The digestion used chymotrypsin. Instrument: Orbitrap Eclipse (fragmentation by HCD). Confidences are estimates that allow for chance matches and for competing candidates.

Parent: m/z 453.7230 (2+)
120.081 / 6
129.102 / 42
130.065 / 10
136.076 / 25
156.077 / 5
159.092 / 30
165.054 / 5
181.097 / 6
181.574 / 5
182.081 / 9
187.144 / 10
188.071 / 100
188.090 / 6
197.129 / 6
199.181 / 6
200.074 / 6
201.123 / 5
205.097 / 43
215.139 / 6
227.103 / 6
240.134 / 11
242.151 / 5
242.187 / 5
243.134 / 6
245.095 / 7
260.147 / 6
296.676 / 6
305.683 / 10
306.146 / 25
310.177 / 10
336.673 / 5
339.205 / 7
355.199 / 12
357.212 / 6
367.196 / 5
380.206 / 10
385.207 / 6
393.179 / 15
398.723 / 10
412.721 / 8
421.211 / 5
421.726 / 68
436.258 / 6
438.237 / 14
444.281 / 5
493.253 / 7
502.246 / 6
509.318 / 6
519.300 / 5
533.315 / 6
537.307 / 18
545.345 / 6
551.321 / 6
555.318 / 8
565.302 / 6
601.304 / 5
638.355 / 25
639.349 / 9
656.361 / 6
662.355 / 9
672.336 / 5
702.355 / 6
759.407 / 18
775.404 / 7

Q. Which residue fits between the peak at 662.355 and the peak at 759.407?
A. Delta = 97.052; match: proline (P) (residue mass 97.053).

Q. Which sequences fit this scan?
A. M[+15.9949]PEKVTW
Confidence: high, 99%

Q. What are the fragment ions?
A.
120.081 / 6 [?]
129.102 / 42 [?]
130.065 / 10 [?]
136.076 / 25 [?]
156.077 / 5 [?]
159.092 / 30 [Imm-W]
165.054 / 5 [?]
181.097 / 6 [b2-64]
181.574 / 5 [?]
182.081 / 9 [?]
187.144 / 10 [?]
188.071 / 100 [?]
188.090 / 6 [?]
197.129 / 6 [?]
199.181 / 6 [?]
200.074 / 6 [?]
201.123 / 5 [?]
205.097 / 43 [y1]
215.139 / 6 [?]
227.103 / 6 [?]
240.134 / 11 [?]
242.151 / 5 [?]
242.187 / 5 [?]
243.134 / 6 [?]
245.095 / 7 [b2]
260.147 / 6 [?]
296.676 / 6 [?]
305.683 / 10 [?]
306.146 / 25 [y2]
310.177 / 10 [?]
336.673 / 5 [?]
339.205 / 7 [internal-EKV-18]
355.199 / 12 [internal-PEK]
357.212 / 6 [internal-EKV]
367.196 / 5 [?]
380.206 / 10 [y6(2+)]
385.207 / 6 [?]
393.179 / 15 [?]
398.723 / 10 [?]
412.721 / 8 [?]
421.211 / 5 [?]
421.726 / 68 [p-64(2+)]
436.258 / 6 [?]
438.237 / 14 [b4-64]
444.281 / 5 [?]
493.253 / 7 [?]
502.246 / 6 [?]
509.318 / 6 [?]
519.300 / 5 [?]
533.315 / 6 [y4]
537.307 / 18 [b5-64]
545.345 / 6 [?]
551.321 / 6 [?]
555.318 / 8 [internal-PEKVT]
565.302 / 6 [?]
601.304 / 5 [b5]
638.355 / 25 [b6-64]
639.349 / 9 [?]
656.361 / 6 [?]
662.355 / 9 [y5]
672.336 / 5 [?]
702.355 / 6 [b6]
759.407 / 18 [y6]
775.404 / 7 [?]

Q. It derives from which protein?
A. Large ribosomal subunit protein eL19 (RPL19, P84098), residues 89 to 95.

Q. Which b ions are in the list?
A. b2, b5 and b6.